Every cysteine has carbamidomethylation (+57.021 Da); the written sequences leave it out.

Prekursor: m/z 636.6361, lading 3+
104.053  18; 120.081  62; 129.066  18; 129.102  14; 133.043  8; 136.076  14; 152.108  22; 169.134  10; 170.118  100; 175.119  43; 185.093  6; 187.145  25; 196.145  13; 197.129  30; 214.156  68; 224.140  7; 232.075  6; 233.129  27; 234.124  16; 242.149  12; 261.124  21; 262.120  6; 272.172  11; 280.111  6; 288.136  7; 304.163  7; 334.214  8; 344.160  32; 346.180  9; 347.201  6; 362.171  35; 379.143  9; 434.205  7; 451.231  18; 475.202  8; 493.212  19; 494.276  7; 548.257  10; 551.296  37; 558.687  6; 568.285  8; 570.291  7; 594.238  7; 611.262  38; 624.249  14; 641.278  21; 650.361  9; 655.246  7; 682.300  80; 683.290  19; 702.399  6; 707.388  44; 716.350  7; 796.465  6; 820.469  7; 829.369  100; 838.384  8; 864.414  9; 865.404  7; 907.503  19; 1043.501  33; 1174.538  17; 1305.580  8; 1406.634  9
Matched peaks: {"y1 +R": 175.119, "y2 +E": 304.163, "y3 +F": 451.231, "y4 +C": 611.262, "y5 +A": 682.300, "y6 +F": 829.369, "y7 +K[+86.0368]": 1043.501, "y8 +M": 1174.538, "y9 +M": 1305.580, "y10 +T": 1406.634, "b2 +QI": 242.149, "b7": 865.404, "y3-NH3": 434.205, "y4-NH3": 594.238, "b2-H2O": 224.140, "b6-H2O": 716.350, "a2": 214.156, "int(AC)": 232.075, "int(PY-CO)": 233.129, "int(PY)": 261.124, "int(PYT-H2O)": 344.160, "int(MK[+86.0368])": 346.180, "int(PYT)": 362.171, "int(FAC)": 379.143, "int(PYTM)": 493.212, "int(PYTMMK[+86.0368])": 838.384, "imm M": 104.053, "imm F": 120.081, "imm C(cam)": 133.043, "imm Y": 136.076}
Best candidate: QIPYTMMK[+86.0368]FACFER (confidence 90%)
Modified residues: hydroxyisobutyrylation on K8
Chemical formula: C86H130N20O23S3
Explained intensity: 58%
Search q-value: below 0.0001
From protein: Solute carrier family 25 member 3 (Slc25a3, Q8VEM8)
Taxon: Mus musculus
Order taken from the database: Q1-I2, P3-Y4

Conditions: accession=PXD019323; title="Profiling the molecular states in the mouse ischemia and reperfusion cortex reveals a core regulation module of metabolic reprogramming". Biological source: Mus musculus. For digestion, trypsin was used. Instrument: Q Exactive Plus; fragmentation: HCD.